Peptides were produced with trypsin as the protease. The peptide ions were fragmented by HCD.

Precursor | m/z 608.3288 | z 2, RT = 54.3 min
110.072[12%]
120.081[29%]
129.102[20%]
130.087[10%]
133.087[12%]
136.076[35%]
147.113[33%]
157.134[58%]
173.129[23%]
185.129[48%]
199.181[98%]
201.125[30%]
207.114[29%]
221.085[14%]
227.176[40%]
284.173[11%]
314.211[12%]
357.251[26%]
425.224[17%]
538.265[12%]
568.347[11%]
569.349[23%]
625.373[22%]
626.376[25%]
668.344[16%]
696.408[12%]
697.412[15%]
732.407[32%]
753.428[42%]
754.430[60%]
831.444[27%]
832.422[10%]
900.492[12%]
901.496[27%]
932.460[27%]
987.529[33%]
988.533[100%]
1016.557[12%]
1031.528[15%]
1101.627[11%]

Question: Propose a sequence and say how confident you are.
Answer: ALVTYSGVFMK
Confidence: firm

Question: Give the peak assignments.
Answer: imm. F 120.081, y1-H2O 129.102, y1-NH3 130.087, imm. Y 136.076, y1 147.113, a2 157.134, b2 185.129, int. LVT 314.211, y3 425.224, y6 668.344, y8 932.460, y9 1031.528

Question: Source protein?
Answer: Mitochondrial pyruvate carrier 1 (MPC1, P53157), residues 62 to 72.